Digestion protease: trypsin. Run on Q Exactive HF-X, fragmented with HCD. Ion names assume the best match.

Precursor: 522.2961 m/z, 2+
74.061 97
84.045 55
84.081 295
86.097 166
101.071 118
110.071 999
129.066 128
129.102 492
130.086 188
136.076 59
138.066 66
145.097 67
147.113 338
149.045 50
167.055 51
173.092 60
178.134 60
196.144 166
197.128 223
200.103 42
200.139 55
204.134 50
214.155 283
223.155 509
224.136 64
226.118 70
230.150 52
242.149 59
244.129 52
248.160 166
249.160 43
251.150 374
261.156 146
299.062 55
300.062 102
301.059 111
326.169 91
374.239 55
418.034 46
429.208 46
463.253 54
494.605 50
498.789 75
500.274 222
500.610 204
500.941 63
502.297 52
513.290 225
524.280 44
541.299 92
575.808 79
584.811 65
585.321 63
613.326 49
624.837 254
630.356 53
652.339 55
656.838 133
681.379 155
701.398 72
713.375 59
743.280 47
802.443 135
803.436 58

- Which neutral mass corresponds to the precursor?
  (m/z − 1.00728) × 2 = 1042.578 Da.

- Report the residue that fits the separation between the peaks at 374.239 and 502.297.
  Gap of 128.058 observed, consistent with residue mass 128.059 for glutamine (Q).

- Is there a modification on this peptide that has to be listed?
  None.

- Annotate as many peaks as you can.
  y1+: 147.113
y2+: 261.156
y3+: 374.239
y4+: 502.297
y5+: 630.356
y6+: 701.398
y7+: 802.443
b2+: 242.149
y1-H2O+: 129.102
y1-NH3+: 130.086
y2-NH3+: 244.129
y5-NH3+: 613.326
b2-H2O+: 224.136
b3-NH3+: 326.169
b5-H2O+: 524.280
b6-H2O+: 652.339
a1+: 101.071
a2+: 214.155
p-H2O++: 513.290
int(TAQQ): 429.208
immonium T: 74.061
immonium Q-NH3: 84.045
immonium K-NH3: 84.081
immonium L/I: 86.097

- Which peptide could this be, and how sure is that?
  1) QITAQQINK [99%]

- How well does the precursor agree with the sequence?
  By calculation the m/z is 522.2958, which means an error of +0.5 ppm.

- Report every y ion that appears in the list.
  y1, y2, y3, y4, y5, y6 and y7.

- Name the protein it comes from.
  Regulator of nonsense transcripts 1 (Upf1, Q9EPU0), residues 251 to 259.